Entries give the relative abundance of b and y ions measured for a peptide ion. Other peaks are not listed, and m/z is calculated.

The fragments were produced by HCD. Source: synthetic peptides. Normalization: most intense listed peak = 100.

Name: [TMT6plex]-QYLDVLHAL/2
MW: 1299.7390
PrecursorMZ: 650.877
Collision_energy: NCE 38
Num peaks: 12
132.102 1 y1
203.139 2 y2
340.198 23 y3
358.229 13 b1
453.282 2 y4
521.292 12 b2
549.811 9 b7(2+)
585.329 3 b8(2+)
634.376 9 b3
749.403 100 b4
848.472 76 b5
961.556 60 b6

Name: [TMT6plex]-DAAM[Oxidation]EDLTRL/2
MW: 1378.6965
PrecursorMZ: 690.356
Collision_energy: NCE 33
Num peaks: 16
288.203 6 y2
345.197 50 b1
389.251 15 y3
416.234 14 b2
487.271 17 b3
502.335 97 y4
617.362 22 y5
624.808 24 b9(2+)
634.307 100 b4
746.404 6 y6
763.349 8 b5
878.376 36 b6
964.477 2 y8
991.460 6 b7
1035.514 8 y9
1092.508 3 b8

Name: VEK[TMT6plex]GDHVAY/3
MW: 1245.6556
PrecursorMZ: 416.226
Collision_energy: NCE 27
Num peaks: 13
182.081 36 y1
229.118 30 b2
253.118 10 y2
293.692 7 b3(2+)
448.245 100 b6(2+)
489.246 2 y4
497.780 26 b7(2+)
509.780 63 y7(2+)
533.298 31 b8(2+)
574.301 46 y8(2+)
661.294 11 y6
758.425 6 b5
895.484 3 b6

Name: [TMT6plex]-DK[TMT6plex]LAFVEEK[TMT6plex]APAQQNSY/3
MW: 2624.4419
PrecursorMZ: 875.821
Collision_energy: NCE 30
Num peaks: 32
182.081 11 y1
269.113 22 y2
345.197 15 b1
351.731 6 b2(2+)
383.156 8 y3
408.273 14 b3(2+)
443.792 41 b4(2+)
511.215 7 y4
517.326 50 b5(2+)
566.860 38 b6(2+)
631.381 32 b7(2+)
639.273 4 y5
695.903 22 b8(2+)
702.455 6 b2
807.363 29 y7
874.532 80 b9(2+)
878.400 12 y8
886.576 6 b4
910.050 100 b10(2+)
958.577 4 b11(2+)
994.095 26 b12(2+)
1033.645 5 b5
1058.125 35 b13(2+)
1122.154 16 b14(2+)
1132.713 4 b6
1141.133 2 y16(2+)
1179.175 6 b15(2+)
1235.658 10 y9
1261.756 3 b7
1364.701 3 y10
1390.798 4 b8
1493.743 3 y11

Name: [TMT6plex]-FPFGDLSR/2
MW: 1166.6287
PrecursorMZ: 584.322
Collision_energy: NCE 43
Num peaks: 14
175.119 71 y1
262.151 13 y2
375.235 100 y3
377.239 83 b1
396.206 2 y7(2+)
474.291 4 b2
490.262 4 y4
547.283 8 y5
621.360 5 b3
678.381 6 b4
694.352 7 y6
791.405 39 y7
793.408 40 b5
906.492 2 b6

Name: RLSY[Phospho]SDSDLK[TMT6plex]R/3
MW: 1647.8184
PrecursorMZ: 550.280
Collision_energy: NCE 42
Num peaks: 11
175.119 93 y1
266.692 6 y2(2+)
270.192 12 b2
323.234 100 y3(2+)
357.224 9 b3
424.264 82 y5(2+)
687.286 8 b5
737.861 16 b10(2+)
746.866 24 y10(2+)
802.313 31 b6
1004.372 23 b8